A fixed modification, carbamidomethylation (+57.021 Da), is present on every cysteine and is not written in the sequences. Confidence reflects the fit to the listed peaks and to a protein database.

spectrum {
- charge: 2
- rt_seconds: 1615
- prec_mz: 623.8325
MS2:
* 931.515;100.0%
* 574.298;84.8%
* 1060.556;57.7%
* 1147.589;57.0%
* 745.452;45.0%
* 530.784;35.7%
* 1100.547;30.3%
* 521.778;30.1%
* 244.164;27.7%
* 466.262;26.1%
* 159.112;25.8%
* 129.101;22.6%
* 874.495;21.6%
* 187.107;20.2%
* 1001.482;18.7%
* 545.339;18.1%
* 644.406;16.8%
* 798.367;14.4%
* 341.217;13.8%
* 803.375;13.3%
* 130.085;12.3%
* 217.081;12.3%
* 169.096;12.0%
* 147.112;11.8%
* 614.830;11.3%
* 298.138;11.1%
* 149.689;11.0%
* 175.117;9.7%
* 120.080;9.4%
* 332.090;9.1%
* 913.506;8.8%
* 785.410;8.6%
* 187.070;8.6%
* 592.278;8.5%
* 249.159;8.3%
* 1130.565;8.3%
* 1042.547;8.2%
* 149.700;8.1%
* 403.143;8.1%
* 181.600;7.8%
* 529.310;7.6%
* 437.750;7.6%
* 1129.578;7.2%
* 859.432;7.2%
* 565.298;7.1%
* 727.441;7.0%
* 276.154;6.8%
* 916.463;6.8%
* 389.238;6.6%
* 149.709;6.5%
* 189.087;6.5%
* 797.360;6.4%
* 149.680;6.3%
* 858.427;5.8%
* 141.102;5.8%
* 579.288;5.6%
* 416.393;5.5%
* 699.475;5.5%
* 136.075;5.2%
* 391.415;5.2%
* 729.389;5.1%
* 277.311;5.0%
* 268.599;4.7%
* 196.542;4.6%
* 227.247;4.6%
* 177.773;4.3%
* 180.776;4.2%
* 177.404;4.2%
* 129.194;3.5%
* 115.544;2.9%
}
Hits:
1) VSEGQ[Deamidated]TVRLEK (99%)
PTMs: deamidation on Q5
Theoretical neutral mass: 1245.6565 Da
Intensity explained: 73%
Bond coverage: 10 of 10
Neutral mass: 1245.650 Da
Identified fragments:
mz,ion
129.101,y1-H2O
130.085,y1-NH3
147.112,y1
159.112,a2
169.096,b2-H2O
187.070,int(EG)
187.107,b2
189.087,int(SE-CO)
217.081,int(SE)
276.154,y2
298.138,b3-H2O
389.238,y3
403.143,int(SEGQ[Deamidated])
437.750,y7^2
466.262,y8^2
521.778,y9-H2O^2
530.784,y9^2
545.339,y4
565.298,y10-H2O^2
574.298,y10^2
614.830,precursor-H2O^2
644.406,y5
727.441,y6-H2O
745.452,y6
858.427,b8
874.495,y7
913.506,y8-H2O
931.515,y8
1042.547,y9-H2O
1060.556,y9
1100.547,b10
1129.578,y10-H2O
1130.565,y10-NH3
1147.589,y10

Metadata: Protease: trypsin. The mass spectrometer used was Orbitrap Fusion Lumos, with HCD as the fragmentation method.